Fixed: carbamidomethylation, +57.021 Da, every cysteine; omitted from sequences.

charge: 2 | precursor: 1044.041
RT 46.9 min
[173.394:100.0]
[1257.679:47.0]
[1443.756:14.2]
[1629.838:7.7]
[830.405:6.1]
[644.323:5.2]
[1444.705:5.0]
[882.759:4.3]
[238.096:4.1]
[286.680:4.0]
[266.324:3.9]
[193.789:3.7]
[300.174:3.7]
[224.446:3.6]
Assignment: IACLWWPASNSEALSLLR (60%)
Observed mass: 2086.067 Da
Assigned peaks: 1257.679 -> y(12) | 1443.756 -> y(13) | 1629.838 -> y(14) | 830.405 -> b(6) | 644.323 -> b(5)

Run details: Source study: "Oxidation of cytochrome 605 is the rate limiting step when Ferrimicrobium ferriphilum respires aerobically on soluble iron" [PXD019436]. Sample source (organism): Ferrimicrobium acidiphilum DSM 19497. Conditions of this sample: run type: fraction series; strain: DSM 19497; material: cells; fraction: basic reverse phase fraction 07. Digest: trypsin. Instrument used: Orbitrap Fusion. Fragmentation used: HCD.